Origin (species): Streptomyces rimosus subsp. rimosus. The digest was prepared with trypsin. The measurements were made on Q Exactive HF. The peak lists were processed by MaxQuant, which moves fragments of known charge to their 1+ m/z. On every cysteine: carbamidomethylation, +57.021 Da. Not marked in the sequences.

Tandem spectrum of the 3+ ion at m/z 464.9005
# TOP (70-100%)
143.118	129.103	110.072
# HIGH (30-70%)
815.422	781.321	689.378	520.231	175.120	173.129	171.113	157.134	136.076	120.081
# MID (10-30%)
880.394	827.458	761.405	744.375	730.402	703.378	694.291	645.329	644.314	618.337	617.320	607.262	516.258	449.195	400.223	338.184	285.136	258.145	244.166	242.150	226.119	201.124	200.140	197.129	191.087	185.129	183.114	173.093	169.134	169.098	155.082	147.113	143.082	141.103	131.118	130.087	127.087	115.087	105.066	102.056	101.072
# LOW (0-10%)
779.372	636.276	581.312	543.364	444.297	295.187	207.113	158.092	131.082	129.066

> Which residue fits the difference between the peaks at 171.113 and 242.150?
The peaks are 71.037 apart, matching alanine (A) with residue mass 71.037.

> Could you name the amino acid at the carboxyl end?
It is arginine (R).

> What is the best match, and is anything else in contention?
GLATAVVSSSANCR
Posterior probability: 99%

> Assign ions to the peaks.
a2: 143.12
y1-NH3: 158.09
b2: 171.11
y1: 175.12
b3: 242.15
y3: 449.20
y4: 520.23
y5: 607.26
y6: 694.29
y7: 781.32
y8: 880.39

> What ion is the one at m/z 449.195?
The annotation at m/z 449.195 is y3, which stands for the last 3 residues (NCR), charge 1+.

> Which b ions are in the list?
b2 and b3.